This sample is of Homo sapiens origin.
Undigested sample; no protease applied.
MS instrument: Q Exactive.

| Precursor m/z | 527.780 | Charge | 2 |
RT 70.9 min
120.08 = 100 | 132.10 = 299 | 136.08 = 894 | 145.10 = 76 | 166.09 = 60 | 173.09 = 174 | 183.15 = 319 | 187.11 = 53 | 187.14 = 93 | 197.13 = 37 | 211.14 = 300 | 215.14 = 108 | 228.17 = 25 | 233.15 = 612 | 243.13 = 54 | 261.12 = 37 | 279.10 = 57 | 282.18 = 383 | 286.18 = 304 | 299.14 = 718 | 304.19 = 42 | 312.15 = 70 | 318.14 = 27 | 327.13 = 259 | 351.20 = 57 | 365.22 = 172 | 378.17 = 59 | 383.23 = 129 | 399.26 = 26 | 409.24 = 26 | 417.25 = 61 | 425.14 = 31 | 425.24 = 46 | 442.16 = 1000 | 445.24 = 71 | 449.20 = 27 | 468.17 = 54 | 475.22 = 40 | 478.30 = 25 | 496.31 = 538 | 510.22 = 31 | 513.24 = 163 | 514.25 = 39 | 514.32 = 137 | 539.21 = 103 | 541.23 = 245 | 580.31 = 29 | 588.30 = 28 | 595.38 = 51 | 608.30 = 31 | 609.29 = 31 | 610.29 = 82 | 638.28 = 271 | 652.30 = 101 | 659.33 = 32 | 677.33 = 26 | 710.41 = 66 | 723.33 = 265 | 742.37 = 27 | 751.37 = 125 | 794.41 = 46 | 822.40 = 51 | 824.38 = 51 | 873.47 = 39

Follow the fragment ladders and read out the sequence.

A precursor at m/z 527.780 with charge 2+ means a neutral mass of 1053.545 Da.

y series from the C-terminal end, starting value H2O + H+ (19.018):
y1 132.10: +113.08 = L/I
y2 233.15: +101.05 = T
y3 304.19: +71.04 = A
y5 514.32: +210.13 = a gap that fits L/I + P (order open)
Delta mass, final y ion to intact peptide (MH+): 540.23 = an unassigned stretch

For the b series, read from the N-terminus and start from a proton (1.007):
b2 327.13: +326.12 = maybe Y + Y
b3 442.16: +115.03 = D
b4 541.23: +99.07 = V
b5 638.28: +97.05 = P
b6 751.37: +113.09 = L/I
b7 822.40: +71.03 = A
Remaining mass between the last b ion and MH+ - H2O: 214.14 = a gap that fits L/I + T (order open)

These steps get as far as {326.12}DVPLATL, leaving the gaps open. Any L could be I.

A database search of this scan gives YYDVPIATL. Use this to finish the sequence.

326.12 = YY (calculated 326.127)
The whole peptide comes to 1053.538 Da, against 1053.545 measured.

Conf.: 0.99
Matched peaks: 132.10 [y1], 136.08 [Y immonium], 145.10 [int. AT-CO], 173.09 [int. AT], 183.15 [int. PI-CO], 197.13 [int. VP], 211.14 [int. PI], 215.14 [y2-H2O], 233.15 [y2], 279.10 [int. YD], 282.18 [int. PIA], 286.18 [y3-H2O], 299.14 [a2], 304.19 [y3], 312.15 [int. DVP], 327.13 [b2], 378.17 [int. YDV], 383.23 [int. PIAT], 399.26 [y4-H2O], 425.24 [int. DVPI], 442.16 [b3], 475.22 [int. YDVP], 496.31 [y5-H2O], 514.32 [y5], 541.23 [b4], 595.38 [y6-H2O], 610.29 [a5], 638.28 [b5], 710.41 [y7-H2O], 751.37 [b6], 794.41 [a7], 822.40 [b7], 873.47 [y8-H2O]